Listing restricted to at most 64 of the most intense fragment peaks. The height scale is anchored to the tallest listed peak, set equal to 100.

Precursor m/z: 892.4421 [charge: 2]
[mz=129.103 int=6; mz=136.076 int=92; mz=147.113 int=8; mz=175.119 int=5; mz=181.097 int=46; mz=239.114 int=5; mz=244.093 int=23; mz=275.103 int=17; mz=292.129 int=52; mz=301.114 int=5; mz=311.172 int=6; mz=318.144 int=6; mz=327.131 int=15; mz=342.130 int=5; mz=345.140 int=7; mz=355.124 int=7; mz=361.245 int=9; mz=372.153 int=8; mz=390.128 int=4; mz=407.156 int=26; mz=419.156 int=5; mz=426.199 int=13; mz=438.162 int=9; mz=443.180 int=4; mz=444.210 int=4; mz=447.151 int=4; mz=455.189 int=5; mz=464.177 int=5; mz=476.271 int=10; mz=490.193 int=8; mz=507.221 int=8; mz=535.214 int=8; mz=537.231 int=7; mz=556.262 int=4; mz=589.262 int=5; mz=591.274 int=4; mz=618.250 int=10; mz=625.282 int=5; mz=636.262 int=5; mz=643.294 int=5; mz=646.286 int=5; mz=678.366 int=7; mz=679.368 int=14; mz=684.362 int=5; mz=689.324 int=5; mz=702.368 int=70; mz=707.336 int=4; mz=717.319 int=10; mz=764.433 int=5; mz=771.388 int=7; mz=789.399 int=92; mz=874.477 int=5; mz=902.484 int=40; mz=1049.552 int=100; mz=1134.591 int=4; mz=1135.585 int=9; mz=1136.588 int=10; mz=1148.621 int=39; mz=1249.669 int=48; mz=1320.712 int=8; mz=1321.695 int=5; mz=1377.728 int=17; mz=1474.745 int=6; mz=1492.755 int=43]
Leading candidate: YQDGATVFISPEDTLK - 99%
Modified residues: none
Formula: C80H122N18O28
Precursor error: +1.1 ppm
Matched intensity: 78%
Bonds covered: 12 of 15
Precursor neutral mass: 1782.870 Da
Order taken from the database: Y1-Q2, P11-E12, T14-L15
Matched peaks:
m/z 129.103: y1-H2O
m/z 136.076: imm(Y)
m/z 147.113: y1
m/z 244.093: internal-QD
m/z 275.103: b2-NH3
m/z 292.129: b2
m/z 301.114: internal-QDG
m/z 342.130: internal-PED
m/z 345.140: internal-DGAT
m/z 361.245: y3
m/z 372.153: internal-QDGA
m/z 390.128: b3-NH3
m/z 407.156: b3
m/z 443.180: internal-PEDT
m/z 447.151: b4-NH3
m/z 464.177: b4
m/z 476.271: y4
m/z 507.221: a5
m/z 535.214: b5
m/z 556.262: internal-PEDTL
m/z 618.250: b6-H2O
m/z 636.262: b6
m/z 684.362: y6-H2O
m/z 702.368: y6
m/z 717.319: b7-H2O
m/z 771.388: y7-H2O
m/z 789.399: y7
m/z 902.484: y8
m/z 1049.552: y9
m/z 1148.621: y10
m/z 1249.669: y11
m/z 1320.712: y12
m/z 1321.695: y12 M+1
m/z 1377.728: y13
m/z 1474.745: y14-H2O
m/z 1492.755: y14

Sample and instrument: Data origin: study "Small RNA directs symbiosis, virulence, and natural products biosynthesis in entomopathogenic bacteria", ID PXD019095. Sample source (organism): Photorhabdus laumondii. The peptides result from digestion with trypsin. Instrument: Q Exactive.